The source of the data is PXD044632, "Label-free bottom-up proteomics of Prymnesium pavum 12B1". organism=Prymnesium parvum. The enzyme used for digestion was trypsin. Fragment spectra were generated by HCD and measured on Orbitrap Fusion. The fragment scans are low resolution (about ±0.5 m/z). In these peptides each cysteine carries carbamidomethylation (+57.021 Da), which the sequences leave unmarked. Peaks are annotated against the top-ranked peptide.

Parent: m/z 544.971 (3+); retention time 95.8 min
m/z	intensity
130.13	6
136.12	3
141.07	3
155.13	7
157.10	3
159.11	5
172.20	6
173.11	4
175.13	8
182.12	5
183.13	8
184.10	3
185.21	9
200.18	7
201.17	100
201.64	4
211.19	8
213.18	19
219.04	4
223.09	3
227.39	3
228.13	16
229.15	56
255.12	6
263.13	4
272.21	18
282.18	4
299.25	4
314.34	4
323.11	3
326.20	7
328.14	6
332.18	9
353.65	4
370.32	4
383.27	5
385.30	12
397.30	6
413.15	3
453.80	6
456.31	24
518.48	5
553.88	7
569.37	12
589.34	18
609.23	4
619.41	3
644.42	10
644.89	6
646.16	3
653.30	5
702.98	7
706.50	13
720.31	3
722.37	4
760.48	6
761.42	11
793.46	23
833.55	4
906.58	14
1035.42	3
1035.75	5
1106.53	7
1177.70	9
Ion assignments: 157.10: y1-H2O, 175.13: y1, 201.17: a2, 211.19: b2-H2O, 229.15: b2, 272.21: y2, 328.14: b3, 385.30: y3, 397.30: y7++, 453.80: y8++, 456.31: y4 or b4, 518.48: y9++, 553.88: y10++, 569.37: y5, 589.34: y11++ or b11++, 644.42: y12-H2O++, 653.30: y12++, 702.98: y13++, 706.50: y6, 793.46: y7, 906.58: y8, 1035.75: y9, 1177.70: y11 or b11
Candidates:
* DLVQAAELSHIALPR, 0.99
Formula: C72H121N21O22; Theoretical neutral mass: 1631.8995 Da; Share of listed intensity explained: 63%; From protein: Uncharacterized protein (AB1Y20_007010, A0AB34J0L7); Species: Prymnesium parvum; Neutral mass: 1631.891 Da